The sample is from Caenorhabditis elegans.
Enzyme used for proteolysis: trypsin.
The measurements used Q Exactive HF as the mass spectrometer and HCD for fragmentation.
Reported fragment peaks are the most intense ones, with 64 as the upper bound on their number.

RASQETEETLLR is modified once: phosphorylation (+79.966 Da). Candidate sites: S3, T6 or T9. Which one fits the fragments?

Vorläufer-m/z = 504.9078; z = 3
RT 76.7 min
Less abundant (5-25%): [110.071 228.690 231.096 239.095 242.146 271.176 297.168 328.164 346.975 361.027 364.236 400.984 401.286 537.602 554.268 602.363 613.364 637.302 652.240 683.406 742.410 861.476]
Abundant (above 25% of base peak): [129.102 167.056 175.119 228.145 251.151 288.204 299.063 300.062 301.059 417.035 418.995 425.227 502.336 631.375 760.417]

Judged by b(5) at 652.240 and y(7) at 861.476, the fit is to S3 and not to T6. A modification at S3 accounts for y(4) at 502.336, y(5) at 631.375 and y(6) at 760.417, whereas one at T9 does not. The position is S3, as in RAS(ph)QETEETLLR.

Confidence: 99%
Fragment ions: 228.145 = b(2) | 631.375 = y(5) | 502.336 = y(4) | 425.227 = b(4)-H3PO4 | 288.204 = y(2) | 175.119 = y(1) | 760.417 = y(6) | 401.286 = y(3) | 554.268 = b(5)-H3PO4 | 742.410 = y(6)-H2O | 613.364 = y(5)-H2O | 652.240 = b(5) | 297.168 = b(3)-H3PO4 | 861.476 = y(7) | 328.164 = b(6)-H3PO4²⁺ | 271.176 = y(2)-NH3